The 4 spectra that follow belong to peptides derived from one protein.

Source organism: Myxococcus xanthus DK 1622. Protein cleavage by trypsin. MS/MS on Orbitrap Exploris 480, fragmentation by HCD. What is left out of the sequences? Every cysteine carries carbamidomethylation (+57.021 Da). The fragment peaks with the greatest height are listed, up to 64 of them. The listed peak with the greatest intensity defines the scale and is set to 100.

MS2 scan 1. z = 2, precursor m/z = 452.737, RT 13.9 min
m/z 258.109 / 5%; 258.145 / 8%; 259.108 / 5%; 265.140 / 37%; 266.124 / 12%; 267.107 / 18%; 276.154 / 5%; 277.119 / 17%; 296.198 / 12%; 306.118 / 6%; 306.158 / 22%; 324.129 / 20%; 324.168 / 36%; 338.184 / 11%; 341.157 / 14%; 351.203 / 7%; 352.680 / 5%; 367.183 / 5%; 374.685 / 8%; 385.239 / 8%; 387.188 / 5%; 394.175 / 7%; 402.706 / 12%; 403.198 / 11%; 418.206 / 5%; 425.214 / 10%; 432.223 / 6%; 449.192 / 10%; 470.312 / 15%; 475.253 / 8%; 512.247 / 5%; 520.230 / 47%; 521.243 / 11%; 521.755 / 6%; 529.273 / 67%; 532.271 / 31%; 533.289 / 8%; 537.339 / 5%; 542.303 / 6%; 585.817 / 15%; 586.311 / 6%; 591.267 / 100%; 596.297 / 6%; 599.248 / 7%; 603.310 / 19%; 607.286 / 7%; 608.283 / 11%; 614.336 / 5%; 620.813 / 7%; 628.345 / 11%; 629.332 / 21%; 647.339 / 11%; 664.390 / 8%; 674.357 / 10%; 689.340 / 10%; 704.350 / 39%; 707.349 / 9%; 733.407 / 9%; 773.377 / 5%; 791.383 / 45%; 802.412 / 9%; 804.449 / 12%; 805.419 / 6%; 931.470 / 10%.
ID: LSIAANCR (0.99)
Peak labels:
m/z 258.109 / 5% (none); 258.145 / 8% (none); 259.108 / 5% (none); 265.140 / 37% (none); 266.124 / 12% (none); 267.107 / 18% (none); 276.154 / 5% (none); 277.119 / 17% (none); 296.198 / 12% (b3-H2O+); 306.118 / 6% (none); 306.158 / 22% (none); 324.129 / 20% (none); 324.168 / 36% (none); 338.184 / 11% (none); 341.157 / 14% (none); 351.203 / 7% (none); 352.680 / 5% (y6++); 367.183 / 5% (none); 374.685 / 8% (none); 385.239 / 8% (none); 387.188 / 5% (y7-H2O++); 394.175 / 7% (none); 402.706 / 12% (none); 403.198 / 11% (none); 418.206 / 5% (none); 425.214 / 10% (none); 432.223 / 6% (none); 449.192 / 10% (y3+); 470.312 / 15% (none); 475.253 / 8% (none); 512.247 / 5% (none); 520.230 / 47% (y4+); 521.243 / 11% (none); 521.755 / 6% (none); 529.273 / 67% (none); 532.271 / 31% (none); 533.289 / 8% (none); 537.339 / 5% (none); 542.303 / 6% (none); 585.817 / 15% (none); 586.311 / 6% (none); 591.267 / 100% (y5+); 596.297 / 6% (none); 599.248 / 7% (none); 603.310 / 19% (none); 607.286 / 7% (none); 608.283 / 11% (none); 614.336 / 5% (none); 620.813 / 7% (none); 628.345 / 11% (none); 629.332 / 21% (none); 647.339 / 11% (none); 664.390 / 8% (none); 674.357 / 10% (none); 689.340 / 10% (none); 704.350 / 39% (y6+); 707.349 / 9% (none); 733.407 / 9% (none); 773.377 / 5% (y7-H2O+); 791.383 / 45% (y7+); 802.412 / 9% (none); 804.449 / 12% (none); 805.419 / 6% (none); 931.470 / 10% (none).

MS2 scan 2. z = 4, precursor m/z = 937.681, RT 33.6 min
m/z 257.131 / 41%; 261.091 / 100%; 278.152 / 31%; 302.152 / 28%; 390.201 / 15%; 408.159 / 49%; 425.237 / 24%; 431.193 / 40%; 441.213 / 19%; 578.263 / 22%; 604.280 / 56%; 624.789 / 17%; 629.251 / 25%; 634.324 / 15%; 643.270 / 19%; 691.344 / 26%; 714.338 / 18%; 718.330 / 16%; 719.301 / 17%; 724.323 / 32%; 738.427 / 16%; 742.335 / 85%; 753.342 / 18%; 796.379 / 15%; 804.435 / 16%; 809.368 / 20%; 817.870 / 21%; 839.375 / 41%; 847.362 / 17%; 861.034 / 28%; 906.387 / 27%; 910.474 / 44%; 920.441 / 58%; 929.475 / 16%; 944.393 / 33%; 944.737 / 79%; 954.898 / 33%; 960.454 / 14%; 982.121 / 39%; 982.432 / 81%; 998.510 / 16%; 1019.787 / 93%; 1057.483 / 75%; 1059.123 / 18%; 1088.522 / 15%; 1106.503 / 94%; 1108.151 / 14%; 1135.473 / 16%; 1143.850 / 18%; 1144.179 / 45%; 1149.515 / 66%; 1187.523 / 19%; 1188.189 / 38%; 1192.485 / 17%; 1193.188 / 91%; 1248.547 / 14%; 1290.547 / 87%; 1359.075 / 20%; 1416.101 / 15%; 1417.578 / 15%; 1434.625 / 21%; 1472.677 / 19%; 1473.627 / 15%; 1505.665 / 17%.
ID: AVMEFLLLNHPVDCSICDQAGECKLQDYYMK (0.99)
Peak labels:
m/z 257.131 / 41% (none); 261.091 / 100% (ME internal); 278.152 / 31% (y2+); 302.152 / 28% (b3+); 390.201 / 15% (EFL internal); 408.159 / 49% (MEF internal); 425.237 / 24% (none); 431.193 / 40% (b4+); 441.213 / 19% (y3+); 578.263 / 22% (b5+); 604.280 / 56% (y4+); 624.789 / 17% (y9++); 629.251 / 25% (none); 634.324 / 15% (none); 643.270 / 19% (none); 691.344 / 26% (b6+); 714.338 / 18% (none); 718.330 / 16% (none); 719.301 / 17% (y5+); 724.323 / 32% (none); 738.427 / 16% (none); 742.335 / 85% (none); 753.342 / 18% (y12++); 796.379 / 15% (none); 804.435 / 16% (b7+); 809.368 / 20% (none); 817.870 / 21% (none); 839.375 / 41% (none); 847.362 / 17% (y6+); 861.034 / 28% (none); 906.387 / 27% (y22+++); 910.474 / 44% (none); 920.441 / 58% (none); 929.475 / 16% (none); 944.393 / 33% (y23+++); 944.737 / 79% (none); 954.898 / 33% (y15++); 960.454 / 14% (y7+); 982.121 / 39% (none); 982.432 / 81% (none); 998.510 / 16% (none); 1019.787 / 93% (y25+++); 1057.483 / 75% (y26+++); 1059.123 / 18% (none); 1088.522 / 15% (none); 1106.503 / 94% (y27+++); 1108.151 / 14% (none); 1135.473 / 16% (none); 1143.850 / 18% (none); 1144.179 / 45% (none); 1149.515 / 66% (y28+++); 1187.523 / 19% (none); 1188.189 / 38% (none); 1192.485 / 17% (y19++); 1193.188 / 91% (y29+++); 1248.547 / 14% (none); 1290.547 / 87% (y21++); 1359.075 / 20% (y22++); 1416.101 / 15% (y23++); 1417.578 / 15% (none); 1434.625 / 21% (y11+); 1472.677 / 19% (none); 1473.627 / 15% (none); 1505.665 / 17% (y12+).

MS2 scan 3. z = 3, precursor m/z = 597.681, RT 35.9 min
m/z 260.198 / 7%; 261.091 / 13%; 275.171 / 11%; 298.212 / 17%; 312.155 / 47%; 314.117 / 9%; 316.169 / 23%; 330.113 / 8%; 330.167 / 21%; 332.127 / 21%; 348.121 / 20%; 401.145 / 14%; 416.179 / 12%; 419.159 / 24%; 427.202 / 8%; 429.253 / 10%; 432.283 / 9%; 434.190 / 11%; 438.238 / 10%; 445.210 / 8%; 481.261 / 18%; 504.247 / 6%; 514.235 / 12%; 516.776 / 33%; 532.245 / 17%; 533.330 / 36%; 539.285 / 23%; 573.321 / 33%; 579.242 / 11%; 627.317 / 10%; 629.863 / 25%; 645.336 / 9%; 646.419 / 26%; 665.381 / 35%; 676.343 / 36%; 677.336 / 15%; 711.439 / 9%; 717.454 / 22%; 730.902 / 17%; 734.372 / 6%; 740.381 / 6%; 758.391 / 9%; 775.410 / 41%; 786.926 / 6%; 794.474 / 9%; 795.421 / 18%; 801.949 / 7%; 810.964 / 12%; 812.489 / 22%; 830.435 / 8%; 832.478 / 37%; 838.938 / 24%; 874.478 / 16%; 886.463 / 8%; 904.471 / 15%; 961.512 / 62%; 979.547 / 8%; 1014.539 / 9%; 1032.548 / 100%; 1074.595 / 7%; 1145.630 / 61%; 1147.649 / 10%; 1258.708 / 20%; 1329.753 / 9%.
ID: GLGLKLETFDALTTALK (0.99)
Peak labels:
m/z 260.198 / 7% (y2+); 261.091 / 13% (none); 275.171 / 11% (none); 298.212 / 17% (none); 312.155 / 47% (none); 314.117 / 9% (none); 316.169 / 23% (none); 330.113 / 8% (none); 330.167 / 21% (none); 332.127 / 21% (none); 348.121 / 20% (none); 401.145 / 14% (none); 416.179 / 12% (none); 419.159 / 24% (none); 427.202 / 8% (none); 429.253 / 10% (none); 432.283 / 9% (y4+); 434.190 / 11% (none); 438.238 / 10% (none); 445.210 / 8% (none); 481.261 / 18% (none); 504.247 / 6% (none); 514.235 / 12% (none); 516.776 / 33% (none); 532.245 / 17% (none); 533.330 / 36% (y5+); 539.285 / 23% (none); 573.321 / 33% (b11++); 579.242 / 11% (none); 627.317 / 10% (none); 629.863 / 25% (b12++); 645.336 / 9% (none); 646.419 / 26% (y6+); 665.381 / 35% (none); 676.343 / 36% (none); 677.336 / 15% (none); 711.439 / 9% (b7+); 717.454 / 22% (y7+); 730.902 / 17% (b14++); 734.372 / 6% (none); 740.381 / 6% (none); 758.391 / 9% (none); 775.410 / 41% (none); 786.926 / 6% (none); 794.474 / 9% (b8-H2O+); 795.421 / 18% (none); 801.949 / 7% (y15-H2O++); 810.964 / 12% (y15++); 812.489 / 22% (b8+); 830.435 / 8% (none); 832.478 / 37% (y8+); 838.938 / 24% (none); 874.478 / 16% (none); 886.463 / 8% (none); 904.471 / 15% (none); 961.512 / 62% (none); 979.547 / 8% (y9+); 1014.539 / 9% (none); 1032.548 / 100% (none); 1074.595 / 7% (b10+); 1145.630 / 61% (b11+); 1147.649 / 10% (none); 1258.708 / 20% (b12+); 1329.753 / 9% (none).
Looks chimeric with: LSEMALLASVVHTYQK (3+), giving y2+ 275.171, b3+ 330.167, y3+ 438.238, b5+ 532.245, y4+ 539.285, y5+ 676.343, y6+ 775.410, y7+ 874.478, y8+ 961.512, y9+ 1032.548, y12+ 1329.753

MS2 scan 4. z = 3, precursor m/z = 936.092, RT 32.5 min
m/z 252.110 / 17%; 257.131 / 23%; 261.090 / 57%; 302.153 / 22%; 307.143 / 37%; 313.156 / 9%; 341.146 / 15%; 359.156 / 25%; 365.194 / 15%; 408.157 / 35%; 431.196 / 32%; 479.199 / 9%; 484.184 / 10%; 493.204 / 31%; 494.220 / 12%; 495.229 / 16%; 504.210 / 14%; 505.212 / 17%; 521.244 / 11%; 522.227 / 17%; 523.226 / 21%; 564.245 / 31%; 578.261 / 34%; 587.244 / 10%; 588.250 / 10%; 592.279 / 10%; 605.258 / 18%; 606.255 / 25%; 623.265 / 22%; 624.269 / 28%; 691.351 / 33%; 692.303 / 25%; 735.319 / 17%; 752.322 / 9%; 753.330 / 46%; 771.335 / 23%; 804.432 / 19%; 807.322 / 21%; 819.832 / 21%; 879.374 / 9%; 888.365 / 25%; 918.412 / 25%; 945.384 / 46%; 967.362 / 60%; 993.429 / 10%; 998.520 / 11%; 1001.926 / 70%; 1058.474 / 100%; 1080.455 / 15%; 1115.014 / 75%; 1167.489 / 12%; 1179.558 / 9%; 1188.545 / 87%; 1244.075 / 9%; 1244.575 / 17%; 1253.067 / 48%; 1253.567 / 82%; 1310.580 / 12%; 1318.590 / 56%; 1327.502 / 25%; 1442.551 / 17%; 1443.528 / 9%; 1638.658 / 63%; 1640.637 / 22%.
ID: AVMEFLLLNHPVDCSICDQAGECK (0.99)
Peak labels:
m/z 252.110 / 17% (NH internal); 257.131 / 23% (none); 261.090 / 57% (ME internal); 302.153 / 22% (b3+); 307.143 / 37% (y2+); 313.156 / 9% (none); 341.146 / 15% (none); 359.156 / 25% (none); 365.194 / 15% (LNH internal); 408.157 / 35% (MEF internal); 431.196 / 32% (b4+); 479.199 / 9% (none); 484.184 / 10% (y8++); 493.204 / 31% (y4+); 494.220 / 12% (none); 495.229 / 16% (none); 504.210 / 14% (none); 505.212 / 17% (none); 521.244 / 11% (MEFL internal); 522.227 / 17% (none); 523.226 / 21% (none); 564.245 / 31% (y5+); 578.261 / 34% (b5+); 587.244 / 10% (none); 588.250 / 10% (none); 592.279 / 10% (none); 605.258 / 18% (none); 606.255 / 25% (none); 623.265 / 22% (none); 624.269 / 28% (none); 691.351 / 33% (b6+); 692.303 / 25% (y6+); 735.319 / 17% (none); 752.322 / 9% (none); 753.330 / 46% (none); 771.335 / 23% (none); 804.432 / 19% (b7+); 807.322 / 21% (y7+); 819.832 / 21% (y14++); 879.374 / 9% (none); 888.365 / 25% (y15++); 918.412 / 25% (none); 945.384 / 46% (y16++); 967.362 / 60% (y8+); 993.429 / 10% (none); 998.520 / 11% (none); 1001.926 / 70% (y17++); 1058.474 / 100% (y18++); 1080.455 / 15% (y9+); 1115.014 / 75% (y19++); 1167.489 / 12% (y10+); 1179.558 / 9% (none); 1188.545 / 87% (y20++); 1244.075 / 9% (y21-H2O++); 1244.575 / 17% (y21-H2O++ M+1); 1253.067 / 48% (y21++); 1253.567 / 82% (y21++ M+1); 1310.580 / 12% (none); 1318.590 / 56% (y22++); 1327.502 / 25% (y11+); 1442.551 / 17% (y12+); 1443.528 / 9% (none); 1638.658 / 63% (y14+); 1640.637 / 22% (none).

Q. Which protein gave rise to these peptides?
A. NADH dehydrogenase I, G subunit (MXAN_2728, Q1D8S8).

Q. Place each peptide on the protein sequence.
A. LSIAANCR (28-35), AVMEFLLLNHPVDCSICDQAGECK (74-97), AVMEFLLLNHPVDCSICDQAGECKLQDYYMK (74-104), GLGLKLETFDALTTALK (364-380).

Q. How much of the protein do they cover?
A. Coverage by residue: 56 of 541 (10%).